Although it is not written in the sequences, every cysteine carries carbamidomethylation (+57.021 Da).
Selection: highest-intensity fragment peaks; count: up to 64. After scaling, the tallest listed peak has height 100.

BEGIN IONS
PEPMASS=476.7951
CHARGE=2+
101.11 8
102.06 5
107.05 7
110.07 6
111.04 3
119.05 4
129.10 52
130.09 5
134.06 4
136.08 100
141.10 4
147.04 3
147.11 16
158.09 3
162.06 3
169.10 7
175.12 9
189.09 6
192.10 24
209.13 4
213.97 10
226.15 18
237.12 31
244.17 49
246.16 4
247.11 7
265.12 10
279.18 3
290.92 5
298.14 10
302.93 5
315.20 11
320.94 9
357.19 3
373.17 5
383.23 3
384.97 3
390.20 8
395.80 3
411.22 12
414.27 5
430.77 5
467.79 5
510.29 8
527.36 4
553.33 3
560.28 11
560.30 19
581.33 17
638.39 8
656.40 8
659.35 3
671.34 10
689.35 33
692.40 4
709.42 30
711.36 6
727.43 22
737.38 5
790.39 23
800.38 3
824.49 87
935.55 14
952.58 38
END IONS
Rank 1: KPAEIVAPK
Estimated confidence: secure, 99%
Competing matches: -
Modifications: none
Chemical formula: C44H77N11O12
Cleavages seen: 8 of 8
Order not fixed by the main ion series: none
Fragment ions:
y1	147.11
y2	244.17
y3	315.20
y4	414.27
y5	527.36
y6	656.40
y7	727.43
y8	824.49
b2	226.15
b6	638.39
b7	709.42
y1-18	129.10
y1-17	130.09
b2-17	209.13
b3-18	279.18
b7-17	692.40
a1	101.11
precursor-18(2+)	467.79
precursor	952.58
int(PAE)	298.14
int(PAEI)	411.22
int(PAEIV)	510.29
int(PAEIVA)	581.33
imm E	102.06

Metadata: This one is from Nicotiana benthamiana. Recorded for this sample: material: leaf; extract: streptavidin-enriched biotinylated proteins; treatment: biotin labelling; method: Q Exactive HF, top7; pooled peak list. Protease for the digest: trypsin. The software merged each recognised isotope cluster into one peak at charge 1.